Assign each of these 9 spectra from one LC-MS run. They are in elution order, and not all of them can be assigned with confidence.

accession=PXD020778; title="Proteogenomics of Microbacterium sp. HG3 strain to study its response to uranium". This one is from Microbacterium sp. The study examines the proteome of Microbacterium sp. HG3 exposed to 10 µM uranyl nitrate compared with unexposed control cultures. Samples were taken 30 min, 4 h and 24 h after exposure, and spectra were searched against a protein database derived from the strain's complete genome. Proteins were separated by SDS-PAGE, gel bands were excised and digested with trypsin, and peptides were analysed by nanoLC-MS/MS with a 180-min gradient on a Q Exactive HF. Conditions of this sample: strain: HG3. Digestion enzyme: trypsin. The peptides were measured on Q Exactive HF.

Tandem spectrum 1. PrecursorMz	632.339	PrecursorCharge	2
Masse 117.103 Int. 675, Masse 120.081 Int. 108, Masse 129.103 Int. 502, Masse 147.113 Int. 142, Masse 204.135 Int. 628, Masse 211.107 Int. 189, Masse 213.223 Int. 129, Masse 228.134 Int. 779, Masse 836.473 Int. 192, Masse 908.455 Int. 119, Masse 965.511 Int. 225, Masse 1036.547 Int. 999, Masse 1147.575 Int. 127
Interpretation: VQAELRESFGK
Chance of being right: 99%
Bonds covered: 5 of 10
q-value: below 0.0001
Order not fixed by the main ion series: V1-Q2, L5-F9
Labelled peaks:
  147.113 y1+
  204.135 y2+
  836.473 y7+
  965.511 y8+
  1036.547 y9+
  228.134 b2+
  129.103 y1-H2O+
  1147.575 y10-NH3+
  211.107 b2-NH3+
  120.081 F immonium

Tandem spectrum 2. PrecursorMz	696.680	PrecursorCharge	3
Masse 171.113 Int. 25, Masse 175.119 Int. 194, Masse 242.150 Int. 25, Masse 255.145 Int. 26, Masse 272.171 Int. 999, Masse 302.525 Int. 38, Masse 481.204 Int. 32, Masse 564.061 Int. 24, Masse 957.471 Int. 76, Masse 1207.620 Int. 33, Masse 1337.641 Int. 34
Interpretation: IWEVTRGDIHEHDLDPR
Chance of being right: 90%
Bonds covered: 4 of 16
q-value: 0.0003
Order not fixed by the main ion series: I1-D8, I9-H10, E11-D15
Labelled peaks:
  175.119 y1+
  272.171 y2+
  957.471 b8+
  1207.620 b10+
  255.145 y2-NH3+
  481.204 internal HDLD

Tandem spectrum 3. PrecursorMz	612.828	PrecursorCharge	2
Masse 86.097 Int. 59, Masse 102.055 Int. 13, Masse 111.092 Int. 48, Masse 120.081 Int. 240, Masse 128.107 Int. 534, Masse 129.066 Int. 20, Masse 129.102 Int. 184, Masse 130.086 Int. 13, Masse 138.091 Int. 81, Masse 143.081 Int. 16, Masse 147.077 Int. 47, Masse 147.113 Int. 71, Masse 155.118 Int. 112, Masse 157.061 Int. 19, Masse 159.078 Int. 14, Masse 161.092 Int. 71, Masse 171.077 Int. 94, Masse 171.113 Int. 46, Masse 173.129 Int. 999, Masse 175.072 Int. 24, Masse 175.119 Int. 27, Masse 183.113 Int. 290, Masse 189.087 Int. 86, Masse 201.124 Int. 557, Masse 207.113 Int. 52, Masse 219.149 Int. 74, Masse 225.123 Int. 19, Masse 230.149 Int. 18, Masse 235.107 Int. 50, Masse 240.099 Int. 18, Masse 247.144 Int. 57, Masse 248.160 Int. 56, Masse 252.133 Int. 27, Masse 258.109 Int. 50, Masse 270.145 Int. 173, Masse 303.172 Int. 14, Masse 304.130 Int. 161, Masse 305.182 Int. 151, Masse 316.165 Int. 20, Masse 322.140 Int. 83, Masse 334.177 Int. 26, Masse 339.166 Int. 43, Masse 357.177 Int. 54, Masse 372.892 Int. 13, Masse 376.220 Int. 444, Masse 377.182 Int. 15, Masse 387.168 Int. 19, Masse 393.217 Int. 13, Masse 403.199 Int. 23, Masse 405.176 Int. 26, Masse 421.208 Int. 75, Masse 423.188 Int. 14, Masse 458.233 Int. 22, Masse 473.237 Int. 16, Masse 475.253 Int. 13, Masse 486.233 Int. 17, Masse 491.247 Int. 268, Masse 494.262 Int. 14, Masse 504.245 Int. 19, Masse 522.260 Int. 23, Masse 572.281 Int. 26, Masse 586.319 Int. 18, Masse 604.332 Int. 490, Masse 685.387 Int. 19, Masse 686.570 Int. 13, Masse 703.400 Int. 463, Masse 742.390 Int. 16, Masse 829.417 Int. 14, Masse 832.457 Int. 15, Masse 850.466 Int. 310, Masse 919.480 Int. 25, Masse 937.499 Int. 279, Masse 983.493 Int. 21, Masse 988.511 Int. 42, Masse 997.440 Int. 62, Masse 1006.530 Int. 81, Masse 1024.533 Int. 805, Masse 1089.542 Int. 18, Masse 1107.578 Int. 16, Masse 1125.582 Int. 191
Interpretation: VTSSFVLDAGTK
Chance of being right: 99%
Bonds covered: 11 of 11
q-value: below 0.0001
Order not fixed by the main ion series: none
Labelled peaks:
  147.113 y1+
  248.160 y2+
  305.182 y3+
  376.220 y4+
  491.247 y5+
  604.332 y6+
  703.400 y7+
  850.466 y8+
  937.499 y9+
  1024.533 y10+
  1125.582 y11+
  201.124 b2+
  522.260 b5+
  129.102 y1-H2O+
  130.086 y1-NH3+
  230.149 y2-H2O+
  473.237 y5-H2O+
  586.319 y6-H2O+
  685.387 y7-H2O+
  832.457 y8-H2O+
  1006.530 y10-H2O+
  1107.578 y11-H2O+
  183.113 b2-H2O+
  270.145 b3-H2O+
  357.177 b4-H2O+
  504.245 b5-H2O+
  173.129 a2+
  494.262 a5+
  129.066 internal AG
  147.077 internal SS-CO
  157.061 internal SS-H2O
  159.078 internal GT
  161.092 internal TS-CO
  171.077 internal TS-H2O
  175.072 internal SS
  189.087 internal TS
  207.113 internal SF-CO
  219.149 internal FV-CO
  235.107 internal SF
  247.144 internal FV
  304.130 internal SSF-H2O
  316.165 internal SFV-H2O
  322.140 internal SSF
  334.177 internal SFV
  421.208 internal SSFV
  423.188 internal TSSF
  475.253 internal FVLD
  86.097 L/I immonium
  120.081 F immonium
Likely co-fragmented peptide: LGAGPSGLAYYR, 2+, precursor 612.83. Ions: b2+ 171.113, y1+ 175.119, y4+ 572.281, y6+ 742.390, y7+ 829.417, y9+ 983.493

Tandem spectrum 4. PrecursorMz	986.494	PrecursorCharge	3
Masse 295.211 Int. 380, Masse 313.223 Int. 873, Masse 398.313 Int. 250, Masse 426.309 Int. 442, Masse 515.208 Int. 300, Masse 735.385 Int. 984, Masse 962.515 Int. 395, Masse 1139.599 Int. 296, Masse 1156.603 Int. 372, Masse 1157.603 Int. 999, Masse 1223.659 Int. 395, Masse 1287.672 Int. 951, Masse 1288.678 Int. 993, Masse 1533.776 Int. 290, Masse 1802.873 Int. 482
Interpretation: KAIIEEYATHPGDTGSPEVQVAM[+15.9949]LTQR
Chance of being right: 60%
Labelled peaks:
  735.385 y6+
  962.515 y8+
  1287.672 y11+
  313.223 b3+
  426.309 b4+
  1156.603 b10+
  295.211 b3-H2O+
  398.313 a4+
  515.208 internal PGDTGS
  1288.678 y11+ 13C

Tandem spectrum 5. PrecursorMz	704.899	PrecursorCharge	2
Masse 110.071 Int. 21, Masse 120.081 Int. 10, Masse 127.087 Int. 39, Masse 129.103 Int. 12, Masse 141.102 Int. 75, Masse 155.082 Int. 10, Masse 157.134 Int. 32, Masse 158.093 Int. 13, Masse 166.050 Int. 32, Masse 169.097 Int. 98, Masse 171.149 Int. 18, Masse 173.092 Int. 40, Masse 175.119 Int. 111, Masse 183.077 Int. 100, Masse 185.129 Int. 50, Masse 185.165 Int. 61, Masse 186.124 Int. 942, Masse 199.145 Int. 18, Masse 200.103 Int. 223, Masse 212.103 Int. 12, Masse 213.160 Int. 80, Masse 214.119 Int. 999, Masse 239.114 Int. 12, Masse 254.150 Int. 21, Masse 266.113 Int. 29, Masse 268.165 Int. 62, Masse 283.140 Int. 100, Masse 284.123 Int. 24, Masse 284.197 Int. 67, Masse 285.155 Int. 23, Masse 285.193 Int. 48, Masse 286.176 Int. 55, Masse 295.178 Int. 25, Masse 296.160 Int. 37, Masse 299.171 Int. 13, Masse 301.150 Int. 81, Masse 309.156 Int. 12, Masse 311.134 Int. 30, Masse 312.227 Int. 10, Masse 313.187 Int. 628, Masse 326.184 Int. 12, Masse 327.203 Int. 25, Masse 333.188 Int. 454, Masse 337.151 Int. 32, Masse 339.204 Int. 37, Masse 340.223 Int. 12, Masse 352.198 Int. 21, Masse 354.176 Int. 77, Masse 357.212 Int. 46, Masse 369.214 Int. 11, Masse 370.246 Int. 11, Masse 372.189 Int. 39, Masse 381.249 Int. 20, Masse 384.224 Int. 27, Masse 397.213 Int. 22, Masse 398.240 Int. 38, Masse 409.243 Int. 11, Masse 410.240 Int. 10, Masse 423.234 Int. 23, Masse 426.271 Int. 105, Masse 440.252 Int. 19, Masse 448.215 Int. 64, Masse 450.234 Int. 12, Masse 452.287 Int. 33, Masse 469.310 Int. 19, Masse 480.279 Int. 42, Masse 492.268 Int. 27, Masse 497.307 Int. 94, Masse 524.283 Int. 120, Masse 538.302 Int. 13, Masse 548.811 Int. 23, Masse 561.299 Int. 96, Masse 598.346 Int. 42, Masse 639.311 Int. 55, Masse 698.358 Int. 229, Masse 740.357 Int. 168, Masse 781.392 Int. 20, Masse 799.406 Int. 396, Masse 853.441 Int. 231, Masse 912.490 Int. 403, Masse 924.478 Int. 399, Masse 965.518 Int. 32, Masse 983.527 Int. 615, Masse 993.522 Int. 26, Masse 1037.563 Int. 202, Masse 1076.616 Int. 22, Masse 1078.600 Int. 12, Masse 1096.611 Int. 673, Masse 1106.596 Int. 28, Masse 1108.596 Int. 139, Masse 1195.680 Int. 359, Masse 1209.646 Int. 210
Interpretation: NVVLALTHLDGTR
Chance of being right: 99%
Bonds covered: 10 of 12
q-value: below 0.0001
Order not fixed by the main ion series: N1-V2, G11-T12
Labelled peaks:
  175.119 y1+
  333.188 y3+
  448.215 y4+
  561.299 y5+
  698.358 y6+
  799.406 y7+
  912.490 y8+
  983.527 y9+
  492.268 y9++
  1096.611 y10+
  548.811 y10++
  1195.680 y11+
  598.346 y11++
  214.119 b2+
  313.187 b3+
  426.271 b4+
  497.307 b5+
  1076.616 b10+
  158.093 y1-NH3+
  781.392 y7-H2O+
  965.518 y9-H2O+
  1078.600 y10-H2O+
  295.178 b3-H2O+
  296.160 b3-NH3+
  409.243 b4-NH3+
  480.279 b5-NH3+
  186.124 a2+
  285.193 a3+
  469.310 a5+
  157.134 internal LA-CO
  171.149 internal VV-CO
  185.129 internal LA
  185.165 internal VL-CO
  199.145 internal VV
  213.160 internal VL
  239.114 internal TH
  268.165 internal ALT-H2O
  284.197 internal VLA
  286.176 internal ALT
  312.227 internal VVL
  352.198 internal LTH
  423.234 internal ALTH
  110.071 H immonium

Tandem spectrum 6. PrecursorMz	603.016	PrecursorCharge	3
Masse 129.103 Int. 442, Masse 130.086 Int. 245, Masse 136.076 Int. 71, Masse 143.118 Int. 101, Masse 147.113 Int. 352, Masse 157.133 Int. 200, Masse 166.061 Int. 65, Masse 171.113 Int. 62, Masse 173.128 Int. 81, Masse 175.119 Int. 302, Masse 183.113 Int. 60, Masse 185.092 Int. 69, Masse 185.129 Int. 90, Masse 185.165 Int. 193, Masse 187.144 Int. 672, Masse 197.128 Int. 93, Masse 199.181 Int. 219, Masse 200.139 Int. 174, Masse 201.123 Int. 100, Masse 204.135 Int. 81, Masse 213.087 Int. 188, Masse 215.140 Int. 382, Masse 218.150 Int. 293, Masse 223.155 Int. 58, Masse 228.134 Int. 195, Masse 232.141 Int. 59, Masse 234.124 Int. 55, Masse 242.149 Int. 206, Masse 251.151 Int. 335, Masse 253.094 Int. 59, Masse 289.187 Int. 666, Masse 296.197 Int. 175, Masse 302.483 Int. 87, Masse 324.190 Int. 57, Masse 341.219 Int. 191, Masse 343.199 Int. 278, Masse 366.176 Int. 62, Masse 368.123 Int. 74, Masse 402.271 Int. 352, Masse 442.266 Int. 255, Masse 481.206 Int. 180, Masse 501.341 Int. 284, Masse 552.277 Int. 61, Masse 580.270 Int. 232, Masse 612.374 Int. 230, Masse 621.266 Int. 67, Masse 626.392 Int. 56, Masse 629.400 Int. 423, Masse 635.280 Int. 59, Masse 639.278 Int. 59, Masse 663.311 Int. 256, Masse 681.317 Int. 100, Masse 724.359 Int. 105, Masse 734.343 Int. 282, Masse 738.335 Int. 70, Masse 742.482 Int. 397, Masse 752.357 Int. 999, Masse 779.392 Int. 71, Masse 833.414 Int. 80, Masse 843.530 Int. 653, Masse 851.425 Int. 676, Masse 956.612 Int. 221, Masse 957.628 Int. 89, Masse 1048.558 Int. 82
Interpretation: LHDDVTAVITLQVIAAK
Chance of being right: 99%
Bonds covered: 15 of 16
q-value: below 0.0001
Order not fixed by the main ion series: L1-H2
Labelled peaks:
  147.113 y1+
  218.150 y2+
  289.187 y3+
  402.271 y4+
  501.341 y5+
  629.400 y6+
  742.482 y7+
  843.530 y8+
  956.612 y9+
  251.151 b2+
  366.176 b3+
  481.206 b4+
  580.270 b5+
  681.317 b6+
  752.357 b7+
  851.425 b8+
  129.103 y1-H2O+
  130.086 y1-NH3+
  200.139 y2-H2O+
  201.123 y2-NH3+
  612.374 y6-NH3+
  663.311 b6-H2O+
  734.343 b7-H2O+
  833.414 b8-H2O+
  223.155 a2+
  552.277 a5+
  724.359 a7+
  143.118 internal AV-CO
  157.133 internal IA-CO
  171.113 internal AV
  185.129 internal IA
  187.144 internal IT-CO
  197.128 internal IT-H2O
  215.140 internal IT
  228.134 internal QV
  242.149 internal LQ
  253.094 internal HD
  341.219 internal LQV
  343.199 internal TLQ
  442.266 internal TLQV

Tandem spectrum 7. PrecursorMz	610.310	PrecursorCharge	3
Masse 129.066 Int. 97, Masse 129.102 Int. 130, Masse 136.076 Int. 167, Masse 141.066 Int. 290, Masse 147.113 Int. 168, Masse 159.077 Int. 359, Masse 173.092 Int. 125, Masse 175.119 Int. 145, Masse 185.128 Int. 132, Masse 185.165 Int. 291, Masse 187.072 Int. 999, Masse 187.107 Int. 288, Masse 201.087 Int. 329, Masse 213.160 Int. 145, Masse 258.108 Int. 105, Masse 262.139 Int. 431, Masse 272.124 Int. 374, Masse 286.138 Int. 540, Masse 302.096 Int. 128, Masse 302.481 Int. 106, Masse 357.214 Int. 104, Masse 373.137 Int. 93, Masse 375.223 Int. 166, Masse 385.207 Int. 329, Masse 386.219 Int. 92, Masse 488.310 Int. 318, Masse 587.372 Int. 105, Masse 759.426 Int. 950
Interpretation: GEVLAEAGEDVGDVLIDK
Chance of being right: 90%
Bonds covered: 8 of 17
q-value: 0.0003
Order not fixed by the main ion series: G1-E2, L4-V11, G12-D13
Labelled peaks:
  147.113 y1+
  262.139 y2+
  375.223 y3+
  488.310 y4+
  587.372 y5+
  759.426 y7+
  187.072 b2+
  286.138 b3+
  129.102 y1-H2O+
  357.214 y3-H2O+
  159.077 a2+
  129.066 internal AG
  173.092 internal AE-CO
  185.128 internal LA
  185.165 internal VL-CO
  201.087 internal AE
  213.160 internal VL
  258.108 internal EAG
  272.124 internal AEA
  302.096 internal GED
  373.137 internal AGED
  385.207 internal LAEA

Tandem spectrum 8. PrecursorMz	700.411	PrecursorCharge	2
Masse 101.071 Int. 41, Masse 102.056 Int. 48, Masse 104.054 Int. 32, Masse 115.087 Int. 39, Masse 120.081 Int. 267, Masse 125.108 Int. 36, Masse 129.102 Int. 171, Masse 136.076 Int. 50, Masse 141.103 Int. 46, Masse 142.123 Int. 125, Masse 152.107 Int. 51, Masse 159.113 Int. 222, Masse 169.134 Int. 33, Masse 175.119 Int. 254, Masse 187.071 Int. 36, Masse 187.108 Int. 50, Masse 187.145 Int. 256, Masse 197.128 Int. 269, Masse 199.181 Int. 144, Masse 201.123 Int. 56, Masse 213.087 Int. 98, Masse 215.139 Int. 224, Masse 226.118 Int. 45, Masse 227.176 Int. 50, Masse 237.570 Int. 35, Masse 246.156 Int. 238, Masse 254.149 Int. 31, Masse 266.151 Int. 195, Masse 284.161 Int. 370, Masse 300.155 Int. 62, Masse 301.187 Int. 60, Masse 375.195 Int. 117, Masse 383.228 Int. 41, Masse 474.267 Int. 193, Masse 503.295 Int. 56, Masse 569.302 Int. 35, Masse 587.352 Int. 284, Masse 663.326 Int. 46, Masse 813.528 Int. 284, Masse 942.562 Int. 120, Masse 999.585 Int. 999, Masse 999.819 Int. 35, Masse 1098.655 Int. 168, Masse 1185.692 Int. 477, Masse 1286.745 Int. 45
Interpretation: LTSVGELLLVEAR
Chance of being right: 99%
Bonds covered: 11 of 12
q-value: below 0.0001
Order not fixed by the main ion series: none
Labelled peaks:
  175.119 y1+
  246.156 y2+
  375.195 y3+
  474.267 y4+
  587.352 y5+
  813.528 y7+
  942.562 y8+
  999.585 y9+
  1098.655 y10+
  1185.692 y11+
  1286.745 y12+
  215.139 b2+
  197.128 b2-H2O+
  284.161 b3-H2O+
  383.228 b4-H2O+
  569.302 b6-H2O+
  187.145 a2+
  159.113 internal SV-CO
  187.071 internal GE
  187.108 internal SV
  199.181 internal LL-CO
  227.176 internal LL
  300.155 internal GEL
  102.056 E immonium

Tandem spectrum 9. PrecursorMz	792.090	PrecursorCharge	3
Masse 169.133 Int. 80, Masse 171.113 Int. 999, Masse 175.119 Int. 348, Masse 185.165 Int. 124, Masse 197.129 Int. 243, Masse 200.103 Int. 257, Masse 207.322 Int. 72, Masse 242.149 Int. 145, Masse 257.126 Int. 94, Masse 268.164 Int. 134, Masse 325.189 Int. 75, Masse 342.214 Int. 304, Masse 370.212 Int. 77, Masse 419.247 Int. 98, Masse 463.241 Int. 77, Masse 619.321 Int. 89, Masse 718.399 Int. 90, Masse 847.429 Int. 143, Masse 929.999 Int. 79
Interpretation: GLAGAFNSQILREGLEVAELMR
Chance of being right: 90%
Bonds covered: 8 of 21
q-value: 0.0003
Order not fixed by the main ion series: G1-L2, G4-A5, F6-L15, A18-E19, L20-M21
Labelled peaks:
  175.119 y1+
  419.247 y3+
  619.321 y5+
  718.399 y6+
  847.429 y7+
  171.113 b2+
  242.149 b3+
  370.212 b5+
  342.214 a5+
  200.103 internal AGA